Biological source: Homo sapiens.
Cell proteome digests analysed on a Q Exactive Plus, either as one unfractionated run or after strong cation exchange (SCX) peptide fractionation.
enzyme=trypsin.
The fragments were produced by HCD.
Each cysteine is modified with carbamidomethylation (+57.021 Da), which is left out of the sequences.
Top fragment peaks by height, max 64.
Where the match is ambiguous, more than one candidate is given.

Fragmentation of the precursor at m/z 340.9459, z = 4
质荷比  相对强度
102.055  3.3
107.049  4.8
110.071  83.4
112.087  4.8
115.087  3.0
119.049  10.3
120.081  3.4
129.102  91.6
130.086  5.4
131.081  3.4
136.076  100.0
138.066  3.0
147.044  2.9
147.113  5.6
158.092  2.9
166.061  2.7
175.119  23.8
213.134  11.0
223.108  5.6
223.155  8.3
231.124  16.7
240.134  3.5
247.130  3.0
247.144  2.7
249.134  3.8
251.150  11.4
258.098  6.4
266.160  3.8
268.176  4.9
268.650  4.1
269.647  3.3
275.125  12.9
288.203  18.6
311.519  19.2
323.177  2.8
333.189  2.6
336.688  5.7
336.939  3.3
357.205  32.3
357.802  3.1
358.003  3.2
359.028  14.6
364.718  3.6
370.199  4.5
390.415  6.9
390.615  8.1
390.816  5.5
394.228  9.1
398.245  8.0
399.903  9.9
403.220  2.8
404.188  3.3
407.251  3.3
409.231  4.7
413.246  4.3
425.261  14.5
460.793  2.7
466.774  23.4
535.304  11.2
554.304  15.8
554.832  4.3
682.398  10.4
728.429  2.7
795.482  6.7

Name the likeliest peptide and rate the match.
1. YKHHLKEHLR | 99%

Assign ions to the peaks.
102.055 imm E, 110.071 imm H, 112.087 imm R-NH3, 136.076 imm Y, 158.092 y1-NH3, 175.119 y1, 213.134 y3^2, 223.155 int. HL-CO, 247.130 int. HH-CO, 251.150 int. HL, 266.160 int. KH, 268.650 y4-H2O^2, 275.125 int. HH, 288.203 y2, 311.519 y7^3, 333.189 y5-NH3^2, 336.688 p-NH3^4, 336.939 p-NH3^4 M+1, 357.205 y8^3, 398.245 y6^2, 399.903 y9^3, 403.220 int. KHH, 407.251 y3-H2O, 425.261 y3, 466.774 y7^2, 535.304 y8^2, 554.304 y4, 682.398 y5, 795.482 y6

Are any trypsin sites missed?
2 (after K2 and K6).

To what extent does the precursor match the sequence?
With a calculated m/z of 340.9454, the error comes to +1.5 ppm.